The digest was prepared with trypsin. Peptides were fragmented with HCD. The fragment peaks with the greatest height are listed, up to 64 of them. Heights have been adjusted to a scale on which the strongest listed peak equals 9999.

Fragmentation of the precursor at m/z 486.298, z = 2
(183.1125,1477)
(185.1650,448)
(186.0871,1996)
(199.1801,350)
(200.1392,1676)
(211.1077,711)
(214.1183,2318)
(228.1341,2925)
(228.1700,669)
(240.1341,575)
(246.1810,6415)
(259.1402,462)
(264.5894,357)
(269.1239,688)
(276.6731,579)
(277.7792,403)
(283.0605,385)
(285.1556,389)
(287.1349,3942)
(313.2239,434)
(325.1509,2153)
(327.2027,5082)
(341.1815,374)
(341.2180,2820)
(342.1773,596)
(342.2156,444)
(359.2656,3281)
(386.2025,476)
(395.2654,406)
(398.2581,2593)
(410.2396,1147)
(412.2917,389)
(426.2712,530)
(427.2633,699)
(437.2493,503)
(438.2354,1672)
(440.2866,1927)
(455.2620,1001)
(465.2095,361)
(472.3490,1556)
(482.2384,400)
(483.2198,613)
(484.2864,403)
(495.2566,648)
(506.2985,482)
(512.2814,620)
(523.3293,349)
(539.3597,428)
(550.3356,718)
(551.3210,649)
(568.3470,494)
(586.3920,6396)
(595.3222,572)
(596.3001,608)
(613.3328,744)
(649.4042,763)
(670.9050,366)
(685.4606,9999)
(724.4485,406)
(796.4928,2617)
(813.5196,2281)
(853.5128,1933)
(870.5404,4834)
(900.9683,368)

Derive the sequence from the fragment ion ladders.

Precursor neutral mass is 970.581 Da (m/z 486.298, charge state 2+).

y ions: C-terminus first, starting mass water plus a proton (19.018):
y2 246.1810: +227.1632 = a gap that could be K + V
y3 359.2656: +113.0846 = L/I
y4 472.3490: +113.0834 = L/I
y5 586.3920: +114.0430 = N
y6 685.4606: +99.0686 = V
y7 813.5196: +128.0590 = Q
y8 870.5404: +57.0208 = G
Remaining mass between the last y ion and MH+: 101.05 = T

We read the b series from the N-terminus, starting from a proton (1.007):
b? 287.1349: +286.1276 = residues left unassigned
b? 386.2025: +99.0676 = V
b? 613.3328: +227.1303 = a gap that could be A + R, or L/I + N, or Q + V
From the last b ion to the whole peptide (MH+, less water): 340.25 = residues left unassigned

Combined: TGQVNLL[227.1632 Da]. These steps give only the mass of each gap. L = Leu or Ile.

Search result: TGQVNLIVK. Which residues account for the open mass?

227.1632 = VK (calculated 227.163)
The whole peptide comes to 970.581 Da, against 970.581 measured.

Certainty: 99%
Fragment assignments: int GQ at 186.09; int QV-28 at 200.14; int VN at 214.12; int QV at 228.13; y2-18 at 228.17; y2 at 246.18; a3 at 259.14; b3-18 at 269.12; int GQV at 285.16; b3 at 287.13; int VNL at 327.20; int NLI at 341.22; int QVN at 342.18; y3 at 359.27; b4 at 386.20; y8-17^2+ at 427.26; int VNLI at 440.29; int QVNL at 455.26; y4 at 472.35; b5-18 at 482.24; b5-17 at 483.22; y5 at 586.39; b6-18 at 595.32; b6-17 at 596.30; b6 at 613.33; y6 at 685.46; y7-17 at 796.49; y7 at 813.52; y8-17 at 853.51; y8 at 870.54